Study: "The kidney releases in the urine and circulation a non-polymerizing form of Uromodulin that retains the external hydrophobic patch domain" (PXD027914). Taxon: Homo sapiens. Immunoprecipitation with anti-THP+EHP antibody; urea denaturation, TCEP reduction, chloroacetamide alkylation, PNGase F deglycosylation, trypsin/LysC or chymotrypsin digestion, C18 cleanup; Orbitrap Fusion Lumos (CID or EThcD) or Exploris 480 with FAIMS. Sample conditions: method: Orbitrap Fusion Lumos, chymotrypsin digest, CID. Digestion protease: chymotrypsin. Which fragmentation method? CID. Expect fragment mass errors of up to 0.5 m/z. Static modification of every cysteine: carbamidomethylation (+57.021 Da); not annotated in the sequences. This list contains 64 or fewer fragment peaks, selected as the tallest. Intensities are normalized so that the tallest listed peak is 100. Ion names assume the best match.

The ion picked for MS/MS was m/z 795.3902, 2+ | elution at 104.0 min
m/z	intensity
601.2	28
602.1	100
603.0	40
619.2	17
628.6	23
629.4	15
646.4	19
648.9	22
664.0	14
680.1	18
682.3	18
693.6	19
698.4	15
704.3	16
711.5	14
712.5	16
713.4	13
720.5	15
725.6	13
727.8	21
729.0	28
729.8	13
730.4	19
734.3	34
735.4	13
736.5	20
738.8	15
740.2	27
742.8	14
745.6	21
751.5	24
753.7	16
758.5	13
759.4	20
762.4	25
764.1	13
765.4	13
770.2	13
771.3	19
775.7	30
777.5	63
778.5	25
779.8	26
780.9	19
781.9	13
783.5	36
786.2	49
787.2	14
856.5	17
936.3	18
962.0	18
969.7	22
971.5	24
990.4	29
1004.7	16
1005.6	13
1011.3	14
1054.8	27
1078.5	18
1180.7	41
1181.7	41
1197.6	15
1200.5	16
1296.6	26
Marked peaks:
  619.2 y5
  734.3 y6 +D
  1078.5 y9 +SQE
  856.5 b8
  971.5 b9 +D
  1197.6 b11 +PE
  1296.6 b12 +V
  786.2 parent-H2O++
  735.4 y6 isotope
Best candidate: VVVDVSQEDPEVQF
Confidence in the match: 70%
Observed mass: 1588.766 Da